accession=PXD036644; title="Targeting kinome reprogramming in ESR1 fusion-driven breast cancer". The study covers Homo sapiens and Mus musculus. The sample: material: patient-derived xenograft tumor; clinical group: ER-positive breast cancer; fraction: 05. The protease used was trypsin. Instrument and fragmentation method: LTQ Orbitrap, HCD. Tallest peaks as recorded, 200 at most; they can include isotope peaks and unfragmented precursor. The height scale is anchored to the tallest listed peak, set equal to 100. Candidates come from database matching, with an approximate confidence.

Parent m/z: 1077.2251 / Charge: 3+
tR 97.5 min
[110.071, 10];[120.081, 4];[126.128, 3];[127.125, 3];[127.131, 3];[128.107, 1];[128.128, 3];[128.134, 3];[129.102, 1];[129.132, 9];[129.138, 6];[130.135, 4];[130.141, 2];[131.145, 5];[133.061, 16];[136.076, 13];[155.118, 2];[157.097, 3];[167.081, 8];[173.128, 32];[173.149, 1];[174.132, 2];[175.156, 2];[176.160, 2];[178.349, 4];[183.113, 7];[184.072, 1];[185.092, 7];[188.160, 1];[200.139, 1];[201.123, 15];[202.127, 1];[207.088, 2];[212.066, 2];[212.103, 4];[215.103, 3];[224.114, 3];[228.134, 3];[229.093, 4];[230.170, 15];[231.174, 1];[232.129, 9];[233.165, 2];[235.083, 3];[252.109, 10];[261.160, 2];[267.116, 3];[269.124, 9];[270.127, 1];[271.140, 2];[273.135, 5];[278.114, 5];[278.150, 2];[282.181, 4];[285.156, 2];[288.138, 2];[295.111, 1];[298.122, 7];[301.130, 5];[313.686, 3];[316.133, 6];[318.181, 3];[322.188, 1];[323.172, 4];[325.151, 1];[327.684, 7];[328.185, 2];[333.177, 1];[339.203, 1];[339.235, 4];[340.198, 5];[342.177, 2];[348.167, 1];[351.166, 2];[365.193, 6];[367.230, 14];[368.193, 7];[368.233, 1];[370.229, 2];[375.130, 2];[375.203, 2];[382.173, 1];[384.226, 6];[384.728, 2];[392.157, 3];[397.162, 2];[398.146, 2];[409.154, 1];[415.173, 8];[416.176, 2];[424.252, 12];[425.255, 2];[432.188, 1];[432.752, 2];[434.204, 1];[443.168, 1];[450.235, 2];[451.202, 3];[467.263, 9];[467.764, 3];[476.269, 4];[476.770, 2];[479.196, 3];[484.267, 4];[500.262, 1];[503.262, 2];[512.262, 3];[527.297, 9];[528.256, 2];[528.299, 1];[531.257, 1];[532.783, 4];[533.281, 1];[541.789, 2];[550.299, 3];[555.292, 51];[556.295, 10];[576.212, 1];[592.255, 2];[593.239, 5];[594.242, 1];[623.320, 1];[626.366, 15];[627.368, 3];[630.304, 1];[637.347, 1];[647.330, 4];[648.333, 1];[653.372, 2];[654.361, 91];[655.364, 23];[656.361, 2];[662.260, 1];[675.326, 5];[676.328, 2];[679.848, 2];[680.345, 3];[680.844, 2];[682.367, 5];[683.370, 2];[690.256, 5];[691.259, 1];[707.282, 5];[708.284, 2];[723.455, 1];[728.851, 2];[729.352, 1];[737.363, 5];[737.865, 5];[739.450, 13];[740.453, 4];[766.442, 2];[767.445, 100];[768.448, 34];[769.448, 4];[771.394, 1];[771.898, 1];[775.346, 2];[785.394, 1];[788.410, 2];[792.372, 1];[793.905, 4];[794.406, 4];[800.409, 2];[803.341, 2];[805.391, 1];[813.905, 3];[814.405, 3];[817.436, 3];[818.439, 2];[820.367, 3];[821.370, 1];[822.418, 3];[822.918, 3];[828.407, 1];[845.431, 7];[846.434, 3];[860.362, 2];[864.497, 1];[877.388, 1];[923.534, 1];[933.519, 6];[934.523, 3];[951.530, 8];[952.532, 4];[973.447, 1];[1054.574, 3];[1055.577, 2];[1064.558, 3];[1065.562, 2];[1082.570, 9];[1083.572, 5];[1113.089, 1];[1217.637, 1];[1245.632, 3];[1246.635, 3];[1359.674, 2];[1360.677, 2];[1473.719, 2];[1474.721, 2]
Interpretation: [+229.1629]-HGMVIPSMYNNLGLFINHYPNGVVTVN
Conf.: 99%
Calculated monoisotopic mass: 3228.6415 Da; Error: +3.7 ppm; Intensity explained: 85%; Source protein: Periostin (Postn, Q62009); Location: 183-209; Protein's organism: Mus musculus; Precursor neutral mass: 3228.653 Da; Specificity: one end was not made by the enzyme
Peak annotations: 110.071 [imm H], 120.081 [imm F], 126.128 [reporter ion], 127.125 [reporter ion], 127.131 [reporter ion], 128.128 [reporter ion], 128.134 [reporter ion], 129.102 [GV-CO internal], 129.132 [reporter ion], 129.138 [reporter ion], 130.135 [reporter ion], 130.141 [reporter ion], 131.145 [reporter ion], 133.061 [y1], 136.076 [imm Y], 157.097 [GV internal], 167.081 [PS-H2O internal], 173.128 [VT-CO internal], 174.132 [VT-CO internal isotope], 183.113 [VT-H2O internal], 185.092 [PS internal], 200.139 [NL-CO internal], 201.123 [VT internal], 202.127 [VT internal isotope], 212.103 [PN internal], 215.103 [y2-NH3], 224.114 [NH-CO internal], 228.134 [NL internal], 229.093 [NN internal], 230.170 [tag ion], 231.174 [tag ion isotope], 232.129 [y2], 233.165 [LF-CO internal], 252.109 [NH internal], 261.160 [LF internal], 267.116 [MY-CO internal], 269.124 [PNG internal], 270.127 [PNG internal isotope], 271.140 [NGV internal], 273.135 [HY-CO internal], 278.114 [YN internal], 278.150 [b3 2+], 285.156 [NLG internal], 288.138 [GMV internal], 295.111 [MY internal], 298.122 [PSM-H2O internal], 301.130 [HY internal], 316.133 [PSM internal], 318.181 [GLF internal], 327.684 [b4 2+], 328.185 [b4 2+ isotope], 333.177 [y3], 339.235 [a1], 342.177 [NNL internal], 365.193 [INH internal], 367.230 [b1], 368.193 [PNGV internal], 368.233 [b1 isotope], 375.203 [FIN internal], 384.226 [b5 2+], 384.728 [b5 2+ isotope], 392.157 [YNN internal], 409.154 [MYN internal], 415.173 [NHY internal], 416.176 [NHY internal isotope], 424.252 [b2], 425.255 [b2 isotope], 432.188 [YPNG internal], 432.752 [b6 2+], 467.263 [b7-H2O 2+], 467.764 [b7-H2O 2+ isotope], 476.269 [b7 2+], 476.770 [b7 2+ isotope], 479.196 [PSMY internal], 512.262 [FINH internal], 527.297 [a3], 528.256 [INHY internal], 528.299 [a3 isotope], 532.783 [b8-H2O 2+], 533.281 [b8-H2O 2+ isotope], 541.789 [b8 2+], 555.292 [b3], 556.295 [b3 isotope], 593.239 [PSMYN internal], 594.242 [PSMYN internal isotope], 623.320 [b9 2+], 626.366 [a4], 627.368 [a4 isotope], 654.361 [b4], 655.364 [b4 isotope], 656.361 [b4 2nd isotope], 680.345 [b10 2+], 680.844 [b10 2+ isotope], 707.282 [PSMYNN internal], 708.284 [PSMYNN internal isotope], 728.851 [b11-NH3 2+], 729.352 [b11-NH3 2+ isotope], 737.363 [b11 2+], 737.865 [b11 2+ isotope], 739.450 [a5], 740.453 [a5 isotope], 767.445 [b5], 768.448 [b5 isotope], 769.448 [b5 2nd isotope], 785.394 [b12-NH3 2+], 793.905 [b12 2+], 794.406 [b12 2+ isotope], 813.905 [b13-NH3 2+], 814.405 [b13-NH3 2+ isotope], 822.418 [b13 2+], 822.918 [b13 2+ isotope], 864.497 [b6], 923.534 [a7], 933.519 [b7-H2O], 934.523 [b7-H2O isotope], 951.530 [b7], 952.532 [b7 isotope], 1054.574 [a8], 1055.577 [a8 isotope], 1064.558 [b8-H2O], 1065.562 [b8-H2O isotope], 1082.570 [b8], 1083.572 [b8 isotope], 1217.637 [a9], 1245.632 [b9], 1246.635 [b9 isotope], 1359.674 [b10], 1360.677 [b10 isotope], 1473.719 [b11], 1474.721 [b11 isotope]